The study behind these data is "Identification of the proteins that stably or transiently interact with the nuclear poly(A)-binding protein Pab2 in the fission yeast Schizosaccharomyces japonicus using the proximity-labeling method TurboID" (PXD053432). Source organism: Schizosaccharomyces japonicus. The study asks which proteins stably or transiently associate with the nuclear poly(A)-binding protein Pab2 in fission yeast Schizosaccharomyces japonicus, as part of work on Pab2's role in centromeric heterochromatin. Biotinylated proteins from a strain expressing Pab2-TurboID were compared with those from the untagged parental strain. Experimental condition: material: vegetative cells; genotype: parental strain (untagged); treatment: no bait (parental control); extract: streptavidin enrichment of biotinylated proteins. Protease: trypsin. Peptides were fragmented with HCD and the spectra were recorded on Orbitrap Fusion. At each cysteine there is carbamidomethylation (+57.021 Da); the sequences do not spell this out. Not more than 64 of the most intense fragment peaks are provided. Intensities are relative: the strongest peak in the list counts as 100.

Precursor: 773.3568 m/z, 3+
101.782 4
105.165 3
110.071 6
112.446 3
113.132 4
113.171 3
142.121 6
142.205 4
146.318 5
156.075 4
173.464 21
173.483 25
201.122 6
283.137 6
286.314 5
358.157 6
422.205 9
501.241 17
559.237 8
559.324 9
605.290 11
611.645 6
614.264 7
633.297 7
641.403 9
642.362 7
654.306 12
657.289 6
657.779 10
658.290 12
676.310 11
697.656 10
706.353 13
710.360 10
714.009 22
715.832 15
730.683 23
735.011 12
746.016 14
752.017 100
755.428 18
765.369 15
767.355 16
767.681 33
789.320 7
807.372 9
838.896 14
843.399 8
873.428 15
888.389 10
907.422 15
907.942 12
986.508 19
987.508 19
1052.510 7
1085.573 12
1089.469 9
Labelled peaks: {"110.071": "immonium H", "201.122": "a2", "358.157": "b3", "422.205": "y7^2+", "501.241": "y9^2+", "559.324": "y5", "706.353": "y6", "715.832": "y13^2+", "735.011": "y19^3+", "752.017": "parent-64^3+", "765.369": "y14^2+", "767.355": "parent-18^3+", "767.681": "parent-17^3+", "789.320": "b6", "838.896": "y15^2+", "843.399": "y7", "888.389": "b7", "907.422": "y16^2+", "1052.510": "y10-64", "1089.469": "b9"}
Best candidate: DLEM(+15.99)HFVSNIDGTHM(+15.99)AEALR
Match probability: 99%
Modifications: oxidation on M4 and oxidation on M15
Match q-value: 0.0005
Protein match: Glucose-6-phosphate isomerase (pgi1, B6JWR1)
Location: 183-202
Protein's organism: Schizosaccharomyces japonicus
Stretches of unproven order: L2-E3, S8-N9, I10-D11, G12-T13, A16-R20